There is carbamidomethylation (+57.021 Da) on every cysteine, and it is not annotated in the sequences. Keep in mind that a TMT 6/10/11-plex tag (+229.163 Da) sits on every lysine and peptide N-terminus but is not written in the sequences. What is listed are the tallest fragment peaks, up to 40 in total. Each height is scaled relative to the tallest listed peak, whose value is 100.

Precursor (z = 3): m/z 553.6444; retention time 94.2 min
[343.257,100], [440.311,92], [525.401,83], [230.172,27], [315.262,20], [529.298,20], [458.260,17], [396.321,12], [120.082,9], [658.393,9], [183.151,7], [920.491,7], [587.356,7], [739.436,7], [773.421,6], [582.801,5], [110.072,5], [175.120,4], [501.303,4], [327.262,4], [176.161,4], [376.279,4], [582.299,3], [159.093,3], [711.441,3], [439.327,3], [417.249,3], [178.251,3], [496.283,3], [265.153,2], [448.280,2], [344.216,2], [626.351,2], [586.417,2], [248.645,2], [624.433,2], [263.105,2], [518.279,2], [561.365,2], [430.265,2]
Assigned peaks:
175.120	y1
417.249	y3
587.356	y5
658.393	y6
773.421	y7
920.491	y8
344.216	b1
458.260	b2
529.298	b3
626.351	b4
739.436	b5
430.265	a2
501.303	a3
711.441	a5
120.082	imm(F)
230.172	intact tag
Best hit: NNAPIFDAGIIER
Confidence: 0.99
Theoretical neutral mass: 1657.8991 Da | Precursor error: +7.4 ppm | Share of listed intensity explained: 26% | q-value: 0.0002 | Protein: HAD superfamily hydrolase-like protein (Dhaf_4177, B8FTU3) | Location: 635-647 | Precursor neutral mass: 1657.911 Da

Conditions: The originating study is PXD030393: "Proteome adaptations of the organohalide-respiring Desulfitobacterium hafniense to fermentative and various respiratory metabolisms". organism=Desulfitobacterium hafniense DCB-2. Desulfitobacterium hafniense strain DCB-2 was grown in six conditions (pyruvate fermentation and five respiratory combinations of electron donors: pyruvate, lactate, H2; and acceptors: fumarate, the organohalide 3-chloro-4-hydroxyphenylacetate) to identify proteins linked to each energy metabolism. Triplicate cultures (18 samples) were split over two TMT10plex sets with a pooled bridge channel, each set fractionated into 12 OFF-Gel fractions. Experimental condition: strain: DCB-2; material: cells; extract: OFF-Gel peptide fraction; fraction: 02. Digestion was done with trypsin. Setup: Orbitrap Fusion Lumos, HCD.